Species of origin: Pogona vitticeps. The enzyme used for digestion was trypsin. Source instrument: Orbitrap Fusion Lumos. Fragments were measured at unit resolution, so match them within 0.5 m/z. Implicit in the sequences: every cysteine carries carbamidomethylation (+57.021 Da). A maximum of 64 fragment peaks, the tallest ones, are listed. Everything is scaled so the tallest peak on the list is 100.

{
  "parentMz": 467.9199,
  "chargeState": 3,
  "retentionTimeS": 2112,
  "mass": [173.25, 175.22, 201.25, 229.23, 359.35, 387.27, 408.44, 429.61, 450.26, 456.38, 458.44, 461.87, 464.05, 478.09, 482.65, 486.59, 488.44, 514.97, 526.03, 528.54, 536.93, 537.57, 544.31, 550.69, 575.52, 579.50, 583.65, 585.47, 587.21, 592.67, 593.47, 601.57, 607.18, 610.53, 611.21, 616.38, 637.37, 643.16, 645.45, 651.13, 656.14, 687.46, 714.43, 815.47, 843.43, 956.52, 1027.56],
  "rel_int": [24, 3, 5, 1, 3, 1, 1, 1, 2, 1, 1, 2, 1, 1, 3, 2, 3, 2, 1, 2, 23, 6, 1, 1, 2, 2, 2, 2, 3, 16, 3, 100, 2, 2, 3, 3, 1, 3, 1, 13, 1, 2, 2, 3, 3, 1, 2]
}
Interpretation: TVETRQAQELAR [very high, 99%]
Mods: none
Error: +0.5 ppm
Share of listed intensity explained: 75%
Protein match: small monomeric GTPase (HRAS, A0A6J0SYC2)
Location: 124-135
Species: Pogona vitticeps
Measured neutral mass: 1400.738 Da
Annotation: 173.25 is a2 | 175.22 is y1 | 201.25 is b2 | 359.35 is y3 | 486.59 is y8^2+ | 488.44 is y4 | 536.93 is y9^2+ | 592.67 is y10-H2O^2+ | 601.57 is y10^2+ | 616.38 is y5 | 651.13 is y11^2+ | 687.46 is y6 | 815.47 is y7